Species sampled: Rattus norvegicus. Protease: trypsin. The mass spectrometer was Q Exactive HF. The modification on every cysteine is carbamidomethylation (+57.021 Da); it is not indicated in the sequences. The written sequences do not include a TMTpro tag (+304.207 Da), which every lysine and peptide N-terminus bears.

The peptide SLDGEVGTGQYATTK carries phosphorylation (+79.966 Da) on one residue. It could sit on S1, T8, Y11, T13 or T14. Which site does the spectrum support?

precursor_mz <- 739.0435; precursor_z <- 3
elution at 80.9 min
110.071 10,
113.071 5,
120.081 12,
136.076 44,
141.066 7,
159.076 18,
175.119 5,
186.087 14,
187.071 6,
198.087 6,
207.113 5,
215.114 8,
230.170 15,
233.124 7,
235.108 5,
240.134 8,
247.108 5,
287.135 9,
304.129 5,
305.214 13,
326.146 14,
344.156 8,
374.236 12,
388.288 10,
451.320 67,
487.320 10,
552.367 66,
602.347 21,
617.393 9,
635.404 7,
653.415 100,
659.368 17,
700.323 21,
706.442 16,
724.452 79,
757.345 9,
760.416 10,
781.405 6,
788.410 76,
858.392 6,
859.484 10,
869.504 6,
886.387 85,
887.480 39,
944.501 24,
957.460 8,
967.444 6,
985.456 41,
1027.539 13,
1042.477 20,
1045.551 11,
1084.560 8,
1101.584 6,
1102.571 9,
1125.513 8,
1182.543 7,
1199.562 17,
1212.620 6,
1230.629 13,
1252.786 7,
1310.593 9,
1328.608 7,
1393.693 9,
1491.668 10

On the basis of b3+ at 700.323, b5+ at 886.387 and b6+ at 985.456, the site that fits is S1, not T8. S1 fits b3+ at 700.323, b5+ at 886.387 and b6+ at 985.456; the alternative, Y11, fails to. Modification at S1 explains y3+ at 653.415, y4+ at 724.452 and b5+ at 886.387; modification at T13 does not. Modification site S1, peptide S(ph)LDGEVGTGQYATTK.

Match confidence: 0.99
Peaks accounted for: 451.320 -> y1+; 552.367 -> y2+; 653.415 -> y3+; 724.452 -> y4+; 700.323 -> b3+; 757.345 -> b4+; 886.387 -> b5+; 985.456 -> b6+; 1042.477 -> b7+; 1328.608 -> b10+; 1491.668 -> b11+; 635.404 -> y3-H2O+; 706.442 -> y4-H2O+; 869.504 -> y5-H2O+; 487.320 -> b2-H3PO4+; 602.347 -> b3-H3PO4+; 659.368 -> b4-H3PO4+; 788.410 -> b5-H3PO4+; 887.480 -> b6-H3PO4+; 967.444 -> b6-H2O+; 944.501 -> b7-H3PO4+; 1045.551 -> b8-H3PO4+; 1125.513 -> b8-H2O+; 1102.571 -> b9-H3PO4+; 1182.543 -> b9-H2O+; 1230.629 -> b10-H3PO4+; 1310.593 -> b10-H2O+; 1393.693 -> b11-H3PO4+; 858.392 -> a5+; 957.460 -> a6+; 141.066 -> int. GT-H2O; 159.076 -> int. GT; 186.087 -> int. GQ; 187.071 -> int. GE; 207.113 -> int. YA-CO; 235.108 -> int. YA; 287.135 -> int. TGQ; 344.156 -> int. GTGQ; 136.076 -> Y immonium; 305.214 -> intact tag